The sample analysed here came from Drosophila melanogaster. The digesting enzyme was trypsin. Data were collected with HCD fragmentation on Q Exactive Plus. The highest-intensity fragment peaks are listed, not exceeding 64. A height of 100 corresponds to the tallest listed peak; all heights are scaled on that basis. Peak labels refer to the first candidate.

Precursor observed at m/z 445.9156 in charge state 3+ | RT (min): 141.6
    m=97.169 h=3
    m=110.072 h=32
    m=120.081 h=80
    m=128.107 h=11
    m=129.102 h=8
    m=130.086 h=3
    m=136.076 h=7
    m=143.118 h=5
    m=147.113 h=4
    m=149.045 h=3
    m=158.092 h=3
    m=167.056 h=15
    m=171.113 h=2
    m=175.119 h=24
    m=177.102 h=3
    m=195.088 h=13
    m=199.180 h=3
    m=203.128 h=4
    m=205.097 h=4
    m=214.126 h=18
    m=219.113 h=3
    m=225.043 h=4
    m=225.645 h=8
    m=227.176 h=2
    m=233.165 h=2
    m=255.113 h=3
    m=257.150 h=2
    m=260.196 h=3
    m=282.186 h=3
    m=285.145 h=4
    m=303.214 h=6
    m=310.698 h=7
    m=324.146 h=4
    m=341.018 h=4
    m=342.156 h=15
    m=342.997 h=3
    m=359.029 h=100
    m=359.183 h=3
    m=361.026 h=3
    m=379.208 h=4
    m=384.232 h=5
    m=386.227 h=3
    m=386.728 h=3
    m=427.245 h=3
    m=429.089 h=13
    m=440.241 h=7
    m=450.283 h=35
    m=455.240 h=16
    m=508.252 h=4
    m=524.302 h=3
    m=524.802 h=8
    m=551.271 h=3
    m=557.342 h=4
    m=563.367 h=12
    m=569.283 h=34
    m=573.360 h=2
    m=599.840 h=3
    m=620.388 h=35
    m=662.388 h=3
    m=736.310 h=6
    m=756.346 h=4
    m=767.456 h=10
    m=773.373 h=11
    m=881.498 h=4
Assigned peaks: 175.119 -> y1, 303.214 -> y2, 450.283 -> y3, 225.645 -> y3^2+, 563.367 -> y4, 282.186 -> y4^2+, 620.388 -> y5, 310.698 -> y5^2+, 767.456 -> y6, 384.232 -> y6^2+, 881.498 -> y7, 599.840 -> y10^2+, 195.088 -> b2, 342.156 -> b3, 455.240 -> b4, 569.283 -> b5, 285.145 -> b5^2+, 773.373 -> b7, 158.092 -> y1-17, 324.146 -> b3-18, 551.271 -> b5-18, 756.346 -> b7-17, 427.245 -> a4, 440.241 -> precursor-17^3+, 143.118 -> int GI-28, 171.113 -> int GI, 177.102 -> int GF-28, 205.097 -> int GF, 110.072 -> Imm-H, 120.081 -> Imm-F
Best match: HGFINFGIFKR (0.99)
Precursor mass error: +0.1 ppm | Explained intensity: 60% | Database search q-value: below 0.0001 | Protein: Possible lysine-specific histone demethylase 1 (Su(var)3-3, Q9VW97)